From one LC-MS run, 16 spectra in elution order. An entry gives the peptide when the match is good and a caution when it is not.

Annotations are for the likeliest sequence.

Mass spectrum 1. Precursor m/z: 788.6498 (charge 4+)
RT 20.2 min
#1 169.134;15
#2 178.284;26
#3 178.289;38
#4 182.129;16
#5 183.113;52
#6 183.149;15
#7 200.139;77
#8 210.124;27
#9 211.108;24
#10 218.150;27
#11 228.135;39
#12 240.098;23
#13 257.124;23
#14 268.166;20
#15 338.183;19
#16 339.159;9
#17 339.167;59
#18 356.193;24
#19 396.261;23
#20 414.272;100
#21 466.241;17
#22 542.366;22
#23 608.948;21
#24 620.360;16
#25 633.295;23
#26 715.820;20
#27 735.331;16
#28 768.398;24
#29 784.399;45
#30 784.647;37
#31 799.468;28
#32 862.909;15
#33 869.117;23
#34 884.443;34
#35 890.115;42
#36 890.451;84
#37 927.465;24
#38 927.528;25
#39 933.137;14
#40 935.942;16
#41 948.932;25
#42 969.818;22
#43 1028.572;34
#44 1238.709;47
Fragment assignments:
m/z 200.139: a2
m/z 210.124: b2-H2O
m/z 211.108: b2-NH3
m/z 218.150: y2
m/z 228.135: b2
m/z 257.124: internal QQ
m/z 268.166: internal PVA
m/z 338.183: b3-H2O
m/z 339.167: b3-NH3
m/z 356.193: b3
m/z 396.261: y4-H2O
m/z 414.272: y4
m/z 466.241: b4-H2O
m/z 542.366: y5
m/z 784.399: parent-NH3^4+
m/z 784.647: parent-NH3^4+ isotope
m/z 799.468: y7
m/z 890.115: y23^3+
m/z 890.451: y23^3+ isotope
m/z 927.528: y8
m/z 948.932: b16-NH3^2+
m/z 1028.572: y9
m/z 1238.709: y11
Interpretation: QVQQPVMDRYQQHGM[+15.9949]APLTQEQKPVAK 0.50; alternatively QVQQPVM[+15.9949]DRYQQHGMAPLTQEQKPVAK 0.40
Precursor neutral mass: 3150.570 Da

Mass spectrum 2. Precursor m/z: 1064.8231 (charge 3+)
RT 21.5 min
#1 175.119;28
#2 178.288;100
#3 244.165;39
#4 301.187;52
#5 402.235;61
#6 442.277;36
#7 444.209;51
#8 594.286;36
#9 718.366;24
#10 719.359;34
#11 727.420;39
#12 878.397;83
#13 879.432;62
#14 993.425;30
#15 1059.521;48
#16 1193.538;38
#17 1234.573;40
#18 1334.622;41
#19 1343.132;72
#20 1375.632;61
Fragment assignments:
m/z 301.187: a3
m/z 444.209: b4
m/z 718.366: y6
m/z 878.397: y7
m/z 993.425: y8
m/z 1193.538: y10
Interpretation: AEKDPEEGGMRPNQM[+15.9949]VLTSIDC[+57.0215]PTC[+57.0215]GRK 0.40; alternatively AEKDPEEGGM[+15.9949]RPNQMVLTSIDC[+57.0215]PTC[+57.0215]GRK 0.20; alternatively none of these 0.40
Precursor neutral mass: 3191.447 Da

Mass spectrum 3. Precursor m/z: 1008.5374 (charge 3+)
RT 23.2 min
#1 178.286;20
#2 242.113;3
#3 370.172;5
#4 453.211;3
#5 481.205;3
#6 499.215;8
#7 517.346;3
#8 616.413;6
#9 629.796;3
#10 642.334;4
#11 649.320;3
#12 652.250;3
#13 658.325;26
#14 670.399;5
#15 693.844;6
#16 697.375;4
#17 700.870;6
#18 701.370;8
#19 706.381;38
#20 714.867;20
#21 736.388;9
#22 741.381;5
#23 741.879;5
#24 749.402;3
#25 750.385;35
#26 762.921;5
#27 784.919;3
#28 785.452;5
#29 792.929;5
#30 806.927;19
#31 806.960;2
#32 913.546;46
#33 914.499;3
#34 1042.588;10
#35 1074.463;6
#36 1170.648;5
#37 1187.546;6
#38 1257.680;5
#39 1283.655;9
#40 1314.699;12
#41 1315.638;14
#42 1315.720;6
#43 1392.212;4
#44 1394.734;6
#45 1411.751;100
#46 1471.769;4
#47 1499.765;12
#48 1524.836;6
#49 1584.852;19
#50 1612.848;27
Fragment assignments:
m/z 242.113: internal PGS
m/z 370.172: internal PGSQ
m/z 499.215: internal PGSQE
m/z 517.346: y4
m/z 616.413: y5
m/z 649.320: b12-H2O^2+
m/z 658.325: b12^2+
m/z 670.399: b6
m/z 697.375: y13-H2O^2+
m/z 706.381: y13^2+
m/z 714.867: b13^2+
m/z 741.381: b14-H2O^2+
m/z 741.879: b14-NH3^2+
m/z 750.385: b14^2+
m/z 762.921: y14^2+
m/z 806.927: b15^2+
m/z 913.546: y8
m/z 1042.588: y9
m/z 1170.648: y10
m/z 1257.680: y11
m/z 1314.699: y12
m/z 1315.638: b12
m/z 1394.734: y13-NH3
m/z 1411.751: y13
m/z 1471.769: a14
m/z 1499.765: b14
m/z 1524.836: y14
m/z 1584.852: a15
m/z 1612.848: b15
Interpretation: KLGNTRPC[+57.0215]TTADLALPGSQEPAEVTLRK 0.90
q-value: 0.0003
Precursor neutral mass: 3022.590 Da

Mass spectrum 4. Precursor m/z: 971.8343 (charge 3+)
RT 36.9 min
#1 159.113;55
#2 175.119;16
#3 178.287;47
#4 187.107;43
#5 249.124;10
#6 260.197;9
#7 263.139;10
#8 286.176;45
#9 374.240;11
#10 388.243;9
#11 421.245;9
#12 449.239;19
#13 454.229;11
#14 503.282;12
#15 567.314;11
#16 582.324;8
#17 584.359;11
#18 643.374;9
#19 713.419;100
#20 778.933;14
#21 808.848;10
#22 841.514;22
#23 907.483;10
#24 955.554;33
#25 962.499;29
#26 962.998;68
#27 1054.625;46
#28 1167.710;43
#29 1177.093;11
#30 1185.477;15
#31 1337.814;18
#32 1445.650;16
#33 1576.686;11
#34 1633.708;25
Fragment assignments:
m/z 159.113: a2
m/z 187.107: b2
m/z 260.197: y2
m/z 263.139: internal VY
m/z 286.176: b3
m/z 374.240: y3
m/z 421.245: a4
m/z 449.239: b4
m/z 454.229: internal PLEN
m/z 503.282: y4
m/z 567.314: internal PLENL
m/z 584.359: y10^2+
m/z 713.419: y6
m/z 808.848: b15-NH3^2+
m/z 841.514: y7
m/z 955.554: y8
m/z 1054.625: y9
m/z 1167.710: y10
m/z 1337.814: y12
m/z 1445.650: b13
m/z 1576.686: b14
m/z 1633.708: b15
Interpretation: SVVYIC[+57.0215]EHNTNGAMGIIVNKPLENLK 0.99
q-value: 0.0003
Precursor neutral mass: 2912.481 Da

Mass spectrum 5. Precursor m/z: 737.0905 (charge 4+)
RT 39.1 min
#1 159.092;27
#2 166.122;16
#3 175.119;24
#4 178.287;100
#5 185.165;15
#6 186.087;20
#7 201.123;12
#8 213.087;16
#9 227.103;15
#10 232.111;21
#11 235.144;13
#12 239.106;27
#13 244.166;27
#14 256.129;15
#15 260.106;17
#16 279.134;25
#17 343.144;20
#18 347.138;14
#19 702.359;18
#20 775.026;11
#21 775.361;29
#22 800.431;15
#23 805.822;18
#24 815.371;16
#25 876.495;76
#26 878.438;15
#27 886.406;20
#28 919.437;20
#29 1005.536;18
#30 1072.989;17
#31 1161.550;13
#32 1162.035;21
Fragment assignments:
m/z 175.119: y1
m/z 201.123: b2
m/z 343.144: b3-H2O
m/z 347.138: internal SC[+57.0215]V
m/z 775.026: y19^3+
m/z 775.361: y19^3+ isotope
m/z 876.495: y7
m/z 919.437: y15^2+
m/z 1005.536: y8
m/z 1162.035: y19^2+
Interpretation: LSC[+57.0215]VYPDIC[+57.0215]PHMDTNHEPTINLYR 0.90
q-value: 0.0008
Precursor neutral mass: 2944.333 Da

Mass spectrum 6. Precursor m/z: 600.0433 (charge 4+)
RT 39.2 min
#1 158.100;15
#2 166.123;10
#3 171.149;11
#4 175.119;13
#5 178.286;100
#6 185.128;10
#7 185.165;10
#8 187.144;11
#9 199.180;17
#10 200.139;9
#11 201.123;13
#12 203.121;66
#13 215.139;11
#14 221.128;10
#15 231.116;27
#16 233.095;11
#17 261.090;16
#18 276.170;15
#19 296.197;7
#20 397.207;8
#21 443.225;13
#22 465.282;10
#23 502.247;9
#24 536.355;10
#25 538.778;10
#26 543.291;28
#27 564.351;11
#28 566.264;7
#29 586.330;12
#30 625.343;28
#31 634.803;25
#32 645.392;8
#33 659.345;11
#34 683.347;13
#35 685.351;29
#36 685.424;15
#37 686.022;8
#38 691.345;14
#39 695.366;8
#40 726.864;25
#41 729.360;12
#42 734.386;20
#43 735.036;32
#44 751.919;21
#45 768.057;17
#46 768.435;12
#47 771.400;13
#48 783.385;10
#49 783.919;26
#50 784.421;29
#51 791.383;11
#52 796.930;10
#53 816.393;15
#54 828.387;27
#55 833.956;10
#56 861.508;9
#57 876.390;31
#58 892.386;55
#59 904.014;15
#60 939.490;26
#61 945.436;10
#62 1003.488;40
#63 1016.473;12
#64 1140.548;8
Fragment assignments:
m/z 200.139: b2
m/z 443.225: b4
m/z 634.803: y10^2+
m/z 659.345: y11-CH4SO^2+
m/z 685.351: b6
m/z 691.345: y11^2+
m/z 726.864: y12^2+
m/z 791.383: y13^2+
m/z 816.393: b7
m/z 828.387: y7-CH4SO
m/z 892.386: y7
m/z 945.436: b8
m/z 1016.473: b9
Interpretation: AKQDLEMEALTFKPEEWGM[+15.9949]K 0.90
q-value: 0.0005
Precursor neutral mass: 2396.144 Da

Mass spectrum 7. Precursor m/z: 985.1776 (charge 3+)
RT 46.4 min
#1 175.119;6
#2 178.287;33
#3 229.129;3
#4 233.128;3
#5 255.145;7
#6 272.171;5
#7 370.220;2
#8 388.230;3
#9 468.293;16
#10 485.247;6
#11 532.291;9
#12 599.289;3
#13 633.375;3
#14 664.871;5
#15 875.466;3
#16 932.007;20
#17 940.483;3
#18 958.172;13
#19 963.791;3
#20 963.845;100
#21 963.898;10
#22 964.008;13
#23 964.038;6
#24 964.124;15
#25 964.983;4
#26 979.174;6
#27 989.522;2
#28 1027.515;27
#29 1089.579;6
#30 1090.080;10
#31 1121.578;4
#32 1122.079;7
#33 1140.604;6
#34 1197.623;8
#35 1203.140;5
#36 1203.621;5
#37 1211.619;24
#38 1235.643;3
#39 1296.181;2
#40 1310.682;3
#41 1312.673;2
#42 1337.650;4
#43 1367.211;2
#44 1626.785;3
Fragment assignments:
m/z 175.119: y1
m/z 255.145: y2-NH3
m/z 272.171: y2
m/z 370.220: b3
m/z 468.293: y4-CH4SO
m/z 485.247: b4
m/z 532.291: y4
m/z 599.289: b5
m/z 664.871: y11^2+
m/z 932.007: y17-CH4SO^2+
m/z 963.845: parent-CH4SO^3+
m/z 964.008: y17^2+
m/z 979.174: parent-H2O^3+
m/z 1027.515: b9
m/z 1089.579: b20^2+
m/z 1090.080: b20^2+ isotope
m/z 1121.578: y20^2+
m/z 1122.079: y20^2+ isotope
m/z 1140.604: b10
m/z 1197.623: b11
m/z 1211.619: b22^2+
Interpretation: VNRDNISLDLGNNAEAVILREDM[+15.9949]LPR 0.90
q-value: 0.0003
Precursor neutral mass: 2952.511 Da

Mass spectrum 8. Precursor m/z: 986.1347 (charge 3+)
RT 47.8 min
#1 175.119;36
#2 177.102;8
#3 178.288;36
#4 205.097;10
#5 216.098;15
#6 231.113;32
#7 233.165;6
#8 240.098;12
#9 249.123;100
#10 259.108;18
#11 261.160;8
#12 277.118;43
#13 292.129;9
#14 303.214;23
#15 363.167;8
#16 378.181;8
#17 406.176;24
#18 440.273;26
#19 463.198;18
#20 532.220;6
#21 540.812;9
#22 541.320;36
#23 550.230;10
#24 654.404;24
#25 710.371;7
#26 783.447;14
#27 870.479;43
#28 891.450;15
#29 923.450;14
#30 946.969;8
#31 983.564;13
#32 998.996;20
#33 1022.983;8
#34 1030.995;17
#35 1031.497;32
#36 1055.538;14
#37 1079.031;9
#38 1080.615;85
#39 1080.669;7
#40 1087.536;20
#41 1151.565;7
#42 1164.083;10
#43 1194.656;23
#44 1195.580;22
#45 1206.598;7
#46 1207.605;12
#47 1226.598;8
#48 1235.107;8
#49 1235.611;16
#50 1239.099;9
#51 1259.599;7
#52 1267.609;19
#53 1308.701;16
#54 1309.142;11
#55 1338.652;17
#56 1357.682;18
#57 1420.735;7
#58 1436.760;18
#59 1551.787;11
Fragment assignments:
m/z 175.119: y1
m/z 177.102: internal FG-CO
m/z 205.097: internal FG
m/z 216.098: internal SQ
m/z 249.123: a2
m/z 259.108: b2-H2O
m/z 277.118: b2
m/z 292.129: internal FGS
m/z 303.214: y2
m/z 363.167: internal SQF
m/z 406.176: b3-H2O
m/z 440.273: y3
m/z 463.198: b4-H2O
m/z 540.812: y9^2+
m/z 541.320: y4
m/z 550.230: b5-H2O
m/z 654.404: y5
m/z 710.371: y12-NH3^2+
m/z 783.447: y6
m/z 870.479: y7
m/z 891.450: y15-CH4SO^2+
m/z 923.450: y15^2+
m/z 983.564: y8
m/z 998.996: y17-CH4SO^2+
m/z 1030.995: y17^2+
m/z 1031.497: y17^2+ isotope
m/z 1055.538: y18-CH4SO^2+
m/z 1079.031: y18-NH3^2+
m/z 1080.615: y9
m/z 1087.536: y18^2+
m/z 1151.565: y19^2+
m/z 1194.656: y10
m/z 1308.701: y11
m/z 1436.760: y12
m/z 1551.787: y13
Interpretation: EFFGSSQLSQFM[+15.9949]DQNNPLSEITHKR 0.99
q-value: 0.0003
Precursor neutral mass: 2955.382 Da

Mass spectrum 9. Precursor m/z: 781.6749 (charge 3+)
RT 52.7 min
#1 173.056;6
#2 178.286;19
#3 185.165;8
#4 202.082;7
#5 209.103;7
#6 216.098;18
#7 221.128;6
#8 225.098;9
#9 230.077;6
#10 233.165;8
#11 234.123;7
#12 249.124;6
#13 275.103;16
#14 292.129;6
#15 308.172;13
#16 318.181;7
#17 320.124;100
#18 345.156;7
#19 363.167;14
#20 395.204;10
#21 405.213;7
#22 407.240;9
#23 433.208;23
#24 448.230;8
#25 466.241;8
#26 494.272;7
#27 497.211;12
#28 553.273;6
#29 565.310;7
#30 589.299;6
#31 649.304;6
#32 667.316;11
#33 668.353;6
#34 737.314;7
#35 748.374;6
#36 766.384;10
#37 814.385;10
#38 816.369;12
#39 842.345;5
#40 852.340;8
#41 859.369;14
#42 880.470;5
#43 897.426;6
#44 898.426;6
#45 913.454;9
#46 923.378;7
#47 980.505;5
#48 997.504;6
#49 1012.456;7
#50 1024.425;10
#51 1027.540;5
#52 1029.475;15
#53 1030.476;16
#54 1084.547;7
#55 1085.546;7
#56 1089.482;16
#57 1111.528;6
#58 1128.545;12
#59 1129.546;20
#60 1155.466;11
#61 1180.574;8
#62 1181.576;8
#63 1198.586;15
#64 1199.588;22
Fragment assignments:
m/z 209.103: b2
m/z 737.314: y6
m/z 816.369: b7
m/z 852.340: y7
m/z 923.378: y8
m/z 1024.425: y9
m/z 1089.482: b10
m/z 1155.466: y10
Interpretation: AHYPAEFMAAVMTADMDNTEK 0.90
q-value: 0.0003
Precursor neutral mass: 2342.003 Da

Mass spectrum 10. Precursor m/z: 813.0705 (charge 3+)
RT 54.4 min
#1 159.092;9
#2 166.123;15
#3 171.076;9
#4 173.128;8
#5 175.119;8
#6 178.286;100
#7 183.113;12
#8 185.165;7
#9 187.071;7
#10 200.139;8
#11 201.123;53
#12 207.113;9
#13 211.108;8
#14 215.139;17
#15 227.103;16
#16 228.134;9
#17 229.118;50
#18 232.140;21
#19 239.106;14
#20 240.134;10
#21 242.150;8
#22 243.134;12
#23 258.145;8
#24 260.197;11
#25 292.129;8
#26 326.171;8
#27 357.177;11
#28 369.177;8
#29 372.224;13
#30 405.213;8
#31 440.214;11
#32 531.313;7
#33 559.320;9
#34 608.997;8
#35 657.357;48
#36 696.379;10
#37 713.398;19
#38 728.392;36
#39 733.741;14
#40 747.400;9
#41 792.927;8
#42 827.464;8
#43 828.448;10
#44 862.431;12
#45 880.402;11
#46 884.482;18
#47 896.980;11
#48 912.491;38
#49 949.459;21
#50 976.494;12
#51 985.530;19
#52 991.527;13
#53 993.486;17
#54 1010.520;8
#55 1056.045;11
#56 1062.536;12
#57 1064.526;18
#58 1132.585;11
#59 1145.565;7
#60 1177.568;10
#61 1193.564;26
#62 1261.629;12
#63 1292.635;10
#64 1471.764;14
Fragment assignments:
m/z 200.139: y2-H2O
m/z 201.123: y2-NH3
m/z 228.134: internal GVA
m/z 240.134: internal TGV-H2O
m/z 258.145: internal TGV
m/z 326.171: internal PEV
m/z 440.214: internal PEVN
m/z 657.357: y6
m/z 728.392: y7
m/z 827.464: y8
m/z 880.402: b7
m/z 884.482: y9
m/z 985.530: y10
m/z 993.486: b8
m/z 1064.526: b9
m/z 1145.565: y11
m/z 1193.564: b10
m/z 1292.635: b11
Interpretation: MSYFHTLLAEVC[+57.0215]TGVAPEVNAK 0.90
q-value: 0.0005
Precursor neutral mass: 2436.190 Da

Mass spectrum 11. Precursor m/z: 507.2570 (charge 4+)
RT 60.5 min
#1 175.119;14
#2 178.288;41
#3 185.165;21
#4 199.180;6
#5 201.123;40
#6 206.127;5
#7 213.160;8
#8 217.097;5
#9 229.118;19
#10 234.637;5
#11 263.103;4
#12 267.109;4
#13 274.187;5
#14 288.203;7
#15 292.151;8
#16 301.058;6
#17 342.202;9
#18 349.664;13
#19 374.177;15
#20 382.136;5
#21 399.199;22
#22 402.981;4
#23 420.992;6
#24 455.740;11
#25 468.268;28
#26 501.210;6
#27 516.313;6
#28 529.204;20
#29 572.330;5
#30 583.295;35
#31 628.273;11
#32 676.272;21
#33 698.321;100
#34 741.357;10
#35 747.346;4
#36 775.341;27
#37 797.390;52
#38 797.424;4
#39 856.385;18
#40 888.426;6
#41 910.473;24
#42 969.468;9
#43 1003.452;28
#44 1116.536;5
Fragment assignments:
m/z 175.119: y1
m/z 185.165: internal VL-CO
m/z 201.123: internal LD-CO
m/z 206.127: y3^2+
m/z 213.160: internal VL
m/z 229.118: internal LD
m/z 234.637: y4^2+
m/z 263.103: b2
m/z 267.109: internal EH
m/z 274.187: y2
m/z 292.151: y5^2+
m/z 342.202: internal LDI
m/z 349.664: y6^2+
m/z 382.136: internal DEH
m/z 399.199: y7^2+
m/z 455.740: y8^2+
m/z 468.268: y4
m/z 501.210: a4
m/z 529.204: b4
m/z 583.295: y5
m/z 676.272: b5
m/z 698.321: y6
m/z 747.346: a6
m/z 775.341: b6
m/z 797.390: y7
m/z 888.426: b7
m/z 910.473: y8
m/z 1003.452: b8
m/z 1116.536: b9
Interpretation: FDEHFVLDILVDDGHVR 0.99
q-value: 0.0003
Precursor neutral mass: 2024.999 Da

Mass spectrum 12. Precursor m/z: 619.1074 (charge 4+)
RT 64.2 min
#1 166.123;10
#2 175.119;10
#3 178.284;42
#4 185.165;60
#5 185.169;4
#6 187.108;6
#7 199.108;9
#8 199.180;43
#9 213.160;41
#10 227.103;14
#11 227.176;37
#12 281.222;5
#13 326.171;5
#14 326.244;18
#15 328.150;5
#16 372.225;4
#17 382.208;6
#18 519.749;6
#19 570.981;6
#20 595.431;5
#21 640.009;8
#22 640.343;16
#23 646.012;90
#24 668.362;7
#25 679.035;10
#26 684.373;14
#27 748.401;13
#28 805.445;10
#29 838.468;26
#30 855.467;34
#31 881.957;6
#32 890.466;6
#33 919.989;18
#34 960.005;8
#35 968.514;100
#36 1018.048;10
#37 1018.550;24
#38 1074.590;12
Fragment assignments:
m/z 175.119: y1
m/z 185.165: a2
m/z 199.108: internal PE-CO
m/z 199.180: internal LI-CO
m/z 213.160: b2
m/z 227.103: internal PE
m/z 227.176: internal LI
m/z 326.171: internal VPE
m/z 326.244: b3
m/z 328.150: internal PET
m/z 646.012: y15^3+
m/z 679.035: y16^3+
m/z 684.373: y10^2+
m/z 748.401: y11^2+
m/z 855.467: y13^2+
m/z 919.989: y14^2+
m/z 960.005: y15-NH3^2+
m/z 968.514: y15^2+
m/z 1018.048: y16^2+
m/z 1074.590: y17^2+
Interpretation: VLIIVPETLQHQWLVEMLRR 0.90
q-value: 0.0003
Precursor neutral mass: 2472.400 Da

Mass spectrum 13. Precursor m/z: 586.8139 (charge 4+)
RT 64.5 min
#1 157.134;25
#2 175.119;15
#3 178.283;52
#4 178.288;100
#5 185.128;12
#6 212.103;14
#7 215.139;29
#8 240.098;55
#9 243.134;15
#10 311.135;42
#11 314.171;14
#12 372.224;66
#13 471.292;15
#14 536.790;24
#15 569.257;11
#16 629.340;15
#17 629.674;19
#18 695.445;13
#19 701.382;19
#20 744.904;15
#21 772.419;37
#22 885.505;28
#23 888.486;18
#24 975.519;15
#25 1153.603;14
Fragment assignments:
m/z 157.134: internal AL-CO
m/z 185.128: internal AL
m/z 215.139: internal LE-CO
m/z 240.098: b2-H2O
m/z 243.134: internal LE
m/z 311.135: b3-H2O
m/z 314.171: internal ALE
m/z 372.224: y4
m/z 471.292: y5
m/z 701.382: y7
m/z 744.904: y14^2+
m/z 772.419: y8
m/z 885.505: y9
m/z 1153.603: y11
Interpretation: EQALEIATHVVHMLATEVPGAK 0.90
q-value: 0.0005
Precursor neutral mass: 2343.226 Da

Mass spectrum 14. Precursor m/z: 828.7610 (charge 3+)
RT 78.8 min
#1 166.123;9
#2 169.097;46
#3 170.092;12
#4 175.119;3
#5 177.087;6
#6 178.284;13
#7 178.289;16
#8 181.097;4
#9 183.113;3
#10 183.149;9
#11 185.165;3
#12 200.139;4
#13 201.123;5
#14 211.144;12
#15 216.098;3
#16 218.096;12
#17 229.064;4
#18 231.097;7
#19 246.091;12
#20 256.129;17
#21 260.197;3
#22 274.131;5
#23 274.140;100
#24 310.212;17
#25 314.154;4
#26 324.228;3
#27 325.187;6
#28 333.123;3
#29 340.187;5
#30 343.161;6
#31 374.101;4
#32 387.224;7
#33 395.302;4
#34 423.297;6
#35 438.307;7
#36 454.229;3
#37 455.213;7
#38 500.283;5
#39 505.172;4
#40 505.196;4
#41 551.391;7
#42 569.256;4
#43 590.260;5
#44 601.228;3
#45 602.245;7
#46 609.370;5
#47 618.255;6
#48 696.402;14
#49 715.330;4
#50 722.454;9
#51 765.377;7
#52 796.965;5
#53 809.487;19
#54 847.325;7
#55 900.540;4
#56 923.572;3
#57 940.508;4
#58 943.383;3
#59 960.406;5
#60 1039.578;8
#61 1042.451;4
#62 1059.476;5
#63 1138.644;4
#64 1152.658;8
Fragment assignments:
m/z 177.087: y2
m/z 218.096: a2
m/z 229.064: b2-NH3
m/z 246.091: b2
m/z 256.129: y3-H2O
m/z 274.140: y3
m/z 310.212: internal PLV
m/z 333.123: b3
m/z 343.161: internal IND
m/z 387.224: y4
m/z 423.297: internal PLVI
m/z 438.307: internal KPLV
m/z 505.172: b5
m/z 590.260: a6
m/z 601.228: b6-NH3
m/z 618.255: b6
m/z 847.325: b8
m/z 943.383: b9-NH3
m/z 960.406: b9
m/z 1042.451: b10-NH3
m/z 1059.476: b10
Interpretation: NMSDGINDLVTELSGNKPLVIPAS 0.90
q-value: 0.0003
Precursor neutral mass: 2483.261 Da

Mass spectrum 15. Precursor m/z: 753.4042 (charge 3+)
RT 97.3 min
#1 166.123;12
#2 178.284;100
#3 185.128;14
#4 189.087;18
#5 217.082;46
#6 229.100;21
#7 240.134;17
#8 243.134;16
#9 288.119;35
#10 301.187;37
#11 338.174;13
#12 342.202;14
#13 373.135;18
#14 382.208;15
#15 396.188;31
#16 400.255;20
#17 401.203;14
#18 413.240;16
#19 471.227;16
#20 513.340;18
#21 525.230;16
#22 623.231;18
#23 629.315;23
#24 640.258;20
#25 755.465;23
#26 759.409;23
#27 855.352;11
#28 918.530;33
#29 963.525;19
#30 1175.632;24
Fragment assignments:
m/z 185.128: internal AL
m/z 189.087: a2
m/z 217.082: b2
m/z 229.100: internal PM
m/z 243.134: internal LE
m/z 288.119: b3
m/z 301.187: y3
m/z 342.202: internal LLD
m/z 400.255: y4
m/z 401.203: b4
m/z 413.240: internal ALLD
m/z 471.227: internal PMLE
m/z 513.340: y5
m/z 629.315: b6
m/z 755.465: y7
m/z 918.530: y8
m/z 1175.632: y10
Interpretation: SEALLDIPMLEQYLELVGPK 0.99
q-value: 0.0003
Precursor neutral mass: 2257.191 Da

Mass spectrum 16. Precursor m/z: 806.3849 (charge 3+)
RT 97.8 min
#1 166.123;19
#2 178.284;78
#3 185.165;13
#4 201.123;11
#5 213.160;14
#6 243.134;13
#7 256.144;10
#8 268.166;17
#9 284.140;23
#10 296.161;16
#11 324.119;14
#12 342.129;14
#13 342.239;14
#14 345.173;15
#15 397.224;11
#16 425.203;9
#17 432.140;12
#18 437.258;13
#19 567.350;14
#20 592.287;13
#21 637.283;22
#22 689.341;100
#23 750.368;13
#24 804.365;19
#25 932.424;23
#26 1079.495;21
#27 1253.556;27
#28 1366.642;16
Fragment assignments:
m/z 201.123: internal LS
m/z 243.134: internal IE
m/z 256.144: internal PW-CO
m/z 268.166: a3
m/z 284.140: internal PW
m/z 296.161: b3
m/z 345.173: y7^2+
m/z 397.224: internal LPW
m/z 425.203: b4
m/z 592.287: y6
m/z 637.283: b6-H2O
m/z 689.341: y7
m/z 750.368: b7-H2O
m/z 804.365: y8
m/z 932.424: y10
m/z 1079.495: y11
m/z 1253.556: y13
m/z 1366.642: y14
Interpretation: [-17.0265]-QAIEETLPWLSSFGADPAGGMTR 0.90
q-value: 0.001
Precursor neutral mass: 2416.133 Da

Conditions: The biological source of the sample is Escherichia coli. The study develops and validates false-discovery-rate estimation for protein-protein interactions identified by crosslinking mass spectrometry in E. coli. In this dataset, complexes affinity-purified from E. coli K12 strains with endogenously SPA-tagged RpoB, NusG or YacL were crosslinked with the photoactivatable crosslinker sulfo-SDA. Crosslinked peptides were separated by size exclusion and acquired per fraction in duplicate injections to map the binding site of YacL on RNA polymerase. Conditions of this sample: run type: fraction series; strain: K12; material: affinity pull-down eluate from cell lysate; genotype: SPA-tagged nusG; treatment: anti-FLAG pull-down, bait NusG; extract: sulfo-SDA crosslinked tryptic peptides, peptide size exclusion fraction; fraction: SEC fraction 07. Proteolysis: trypsin. The spectra were recorded on Orbitrap Fusion Lumos.